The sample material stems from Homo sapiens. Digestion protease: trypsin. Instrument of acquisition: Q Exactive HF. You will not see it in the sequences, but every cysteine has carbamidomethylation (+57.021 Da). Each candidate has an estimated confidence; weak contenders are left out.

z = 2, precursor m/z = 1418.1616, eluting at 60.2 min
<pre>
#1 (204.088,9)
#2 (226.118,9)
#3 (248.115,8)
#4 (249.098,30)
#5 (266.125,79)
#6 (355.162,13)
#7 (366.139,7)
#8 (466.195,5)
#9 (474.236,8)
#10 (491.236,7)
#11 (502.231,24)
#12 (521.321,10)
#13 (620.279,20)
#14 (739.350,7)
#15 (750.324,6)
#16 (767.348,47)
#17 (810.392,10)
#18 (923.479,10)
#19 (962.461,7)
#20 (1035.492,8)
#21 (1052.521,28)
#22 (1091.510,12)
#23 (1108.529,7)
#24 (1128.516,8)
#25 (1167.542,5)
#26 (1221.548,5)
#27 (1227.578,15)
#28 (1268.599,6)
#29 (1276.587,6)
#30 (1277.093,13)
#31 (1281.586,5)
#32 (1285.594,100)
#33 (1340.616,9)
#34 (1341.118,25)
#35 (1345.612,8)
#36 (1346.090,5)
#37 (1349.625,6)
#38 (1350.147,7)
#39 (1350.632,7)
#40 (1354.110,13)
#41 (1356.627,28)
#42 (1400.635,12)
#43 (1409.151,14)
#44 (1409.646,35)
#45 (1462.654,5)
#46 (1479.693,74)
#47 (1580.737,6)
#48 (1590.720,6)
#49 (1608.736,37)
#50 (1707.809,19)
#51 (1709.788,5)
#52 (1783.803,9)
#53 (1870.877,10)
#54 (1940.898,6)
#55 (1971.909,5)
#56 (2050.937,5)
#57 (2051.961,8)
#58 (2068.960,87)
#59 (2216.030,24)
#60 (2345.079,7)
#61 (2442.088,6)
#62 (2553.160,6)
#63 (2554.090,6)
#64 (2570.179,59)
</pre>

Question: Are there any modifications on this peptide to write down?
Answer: No, none to report.

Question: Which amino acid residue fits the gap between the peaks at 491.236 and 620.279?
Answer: The interval measures 129.043 and matches glutamate (E), residue mass 129.043.

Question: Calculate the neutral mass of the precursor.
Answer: The neutral mass is 2834.309 Da, from (m/z − 1.00728) × 2.

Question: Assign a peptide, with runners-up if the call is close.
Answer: HQPQEFPTYVEPTNDEICEAFRK [very strong]

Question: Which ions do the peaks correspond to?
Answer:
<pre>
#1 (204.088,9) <none>
#2 (226.118,9) <internal QP>
#3 (248.115,8) <b2-H2O>
#4 (249.098,30) <b2-NH3>
#5 (266.125,79) <b2>
#6 (355.162,13) <internal PQE>
#7 (366.139,7) <none>
#8 (466.195,5) <none>
#9 (474.236,8) <none>
#10 (491.236,7) <b4>
#11 (502.231,24) <internal PQEF>
#12 (521.321,10) <y4>
#13 (620.279,20) <b5>
#14 (739.350,7) <a6>
#15 (750.324,6) <b6-NH3>
#16 (767.348,47) <b6>
#17 (810.392,10) <y6>
#18 (923.479,10) <y7>
#19 (962.461,7) <none>
#20 (1035.492,8) <y8-NH3>
#21 (1052.521,28) <y8>
#22 (1091.510,12) <none>
#23 (1108.529,7) <y18++>
#24 (1128.516,8) <b9>
#25 (1167.542,5) <y9>
#26 (1221.548,5) <none>
#27 (1227.578,15) <b10>
#28 (1268.599,6) <none>
#29 (1276.587,6) <y21-H2O++>
#30 (1277.093,13) <y21-NH3++>
#31 (1281.586,5) <y10>
#32 (1285.594,100) <y21++>
#33 (1340.616,9) <y22-H2O++>
#34 (1341.118,25) <y22-NH3++>
#35 (1345.612,8) <none>
#36 (1346.090,5) <none>
#37 (1349.625,6) <y22++>
#38 (1350.147,7) <none>
#39 (1350.632,7) <none>
#40 (1354.110,13) <none>
#41 (1356.627,28) <b11>
#42 (1400.635,12) <none>
#43 (1409.151,14) <p-H2O++>
#44 (1409.646,35) <p-NH3++>
#45 (1462.654,5) <y12-NH3>
#46 (1479.693,74) <y12>
#47 (1580.737,6) <none>
#48 (1590.720,6) <y13-H2O>
#49 (1608.736,37) <y13>
#50 (1707.809,19) <y14>
#51 (1709.788,5) <none>
#52 (1783.803,9) <b15>
#53 (1870.877,10) <y15>
#54 (1940.898,6) <none>
#55 (1971.909,5) <y16>
#56 (2050.937,5) <y17-H2O>
#57 (2051.961,8) <y17-NH3>
#58 (2068.960,87) <y17>
#59 (2216.030,24) <y18>
#60 (2345.079,7) <y19>
#61 (2442.088,6) <none>
#62 (2553.160,6) <y21-NH3>
#63 (2554.090,6) <none>
#64 (2570.179,59) <y21>
</pre>

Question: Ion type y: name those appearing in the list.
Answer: y4, y6, y7, y8, y9, y10, y12, y13, y14, y15, y16, y17, y18, y19, y21 and y22.